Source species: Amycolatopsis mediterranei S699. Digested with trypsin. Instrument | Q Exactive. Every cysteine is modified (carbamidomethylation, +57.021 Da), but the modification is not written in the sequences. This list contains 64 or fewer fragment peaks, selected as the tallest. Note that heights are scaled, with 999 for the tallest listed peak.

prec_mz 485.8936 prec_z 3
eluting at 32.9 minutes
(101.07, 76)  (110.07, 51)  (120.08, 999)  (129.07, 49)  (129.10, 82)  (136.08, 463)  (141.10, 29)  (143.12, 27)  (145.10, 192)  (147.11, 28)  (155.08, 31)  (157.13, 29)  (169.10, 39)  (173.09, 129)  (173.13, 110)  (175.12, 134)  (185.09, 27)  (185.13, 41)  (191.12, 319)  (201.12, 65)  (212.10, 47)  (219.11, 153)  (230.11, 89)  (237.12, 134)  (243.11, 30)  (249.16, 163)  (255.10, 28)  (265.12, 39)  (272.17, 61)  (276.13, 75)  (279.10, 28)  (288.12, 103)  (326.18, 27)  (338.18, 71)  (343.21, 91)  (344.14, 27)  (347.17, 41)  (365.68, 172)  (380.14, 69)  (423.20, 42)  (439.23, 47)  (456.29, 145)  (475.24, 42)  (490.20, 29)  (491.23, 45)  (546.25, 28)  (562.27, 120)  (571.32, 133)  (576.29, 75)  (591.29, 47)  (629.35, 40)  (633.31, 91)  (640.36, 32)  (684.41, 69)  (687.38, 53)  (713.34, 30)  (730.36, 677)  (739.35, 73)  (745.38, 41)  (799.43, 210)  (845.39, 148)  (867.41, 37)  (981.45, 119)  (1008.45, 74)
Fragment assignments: 175.12 = y1, 338.18 = y2, 475.24 = y3, 562.27 = y4, 633.31 = y5, 730.36 = y6, 365.68 = y6^2+, 845.39 = y7, 423.20 = y7^2+, 1008.45 = y8, 219.11 = b2, 276.13 = b3, 347.17 = b4, 546.25 = y9-H2O^2+, 191.12 = a2, 101.07 = int. AG-CO, 129.07 = int. AG, 141.10 = int. PA-CO, 145.10 = int. AT-CO, 155.08 = int. AT-H2O, 169.10 = int. PA, 173.09 = int. AT, 212.10 = int. GAT-H2O, 230.11 = int. GAT, 237.12 = int. TY-CO, 265.12 = int. TY, 279.10 = int. YD, 380.14 = int. TYD, 110.07 = imm(H), 120.08 = imm(F), 136.08 = imm(Y)
Best match: FAGATYDPASHYR (99%)
PTMs: none
Theoretical neutral mass: 1454.6579 Da
Mass error: +0.7 ppm
Matched intensity: 68%
Bond coverage: 11 of 12
Species: Amycolatopsis mediterranei
Further peaks fit a co-eluting peptide: YLTVNQYHTYR (3+), giving 576.29 = y4, 739.35 = y5, 867.41 = y6, 981.45 = y7